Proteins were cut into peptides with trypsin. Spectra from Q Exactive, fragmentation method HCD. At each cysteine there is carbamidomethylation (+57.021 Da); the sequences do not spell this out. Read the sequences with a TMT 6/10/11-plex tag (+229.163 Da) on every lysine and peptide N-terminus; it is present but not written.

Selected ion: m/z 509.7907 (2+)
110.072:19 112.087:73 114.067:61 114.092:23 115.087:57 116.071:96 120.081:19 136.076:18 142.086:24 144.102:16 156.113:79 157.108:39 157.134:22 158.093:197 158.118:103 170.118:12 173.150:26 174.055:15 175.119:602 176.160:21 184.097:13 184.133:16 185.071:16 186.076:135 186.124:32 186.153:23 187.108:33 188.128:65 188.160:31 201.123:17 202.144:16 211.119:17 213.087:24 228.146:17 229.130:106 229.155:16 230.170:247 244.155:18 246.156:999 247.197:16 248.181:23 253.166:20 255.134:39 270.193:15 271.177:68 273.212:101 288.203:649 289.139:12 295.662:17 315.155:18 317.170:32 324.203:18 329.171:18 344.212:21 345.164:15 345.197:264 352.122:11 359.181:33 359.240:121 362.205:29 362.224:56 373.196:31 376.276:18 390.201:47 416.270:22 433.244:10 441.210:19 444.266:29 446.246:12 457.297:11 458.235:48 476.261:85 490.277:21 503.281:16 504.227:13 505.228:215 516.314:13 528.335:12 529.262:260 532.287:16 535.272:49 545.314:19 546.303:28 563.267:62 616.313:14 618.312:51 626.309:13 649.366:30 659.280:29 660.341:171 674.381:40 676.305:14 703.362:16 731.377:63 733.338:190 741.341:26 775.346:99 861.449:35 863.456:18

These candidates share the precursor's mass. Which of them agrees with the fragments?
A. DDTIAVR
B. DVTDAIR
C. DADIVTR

B

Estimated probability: 0.98
Marked peaks:
- 175.119: y1
- 288.203: y2
- 359.240: y3
- 674.381: y6
- 345.197: b1
- 444.266: b2
- 545.314: b3
- 660.341: b4
- 731.377: b5
- 157.108: y1-H2O
- 158.093: y1-NH3
- 270.193: y2-H2O
- 271.177: y2-NH3
- 416.270: a2
- 112.087: imm(R-NH3)
- 230.170: whole tag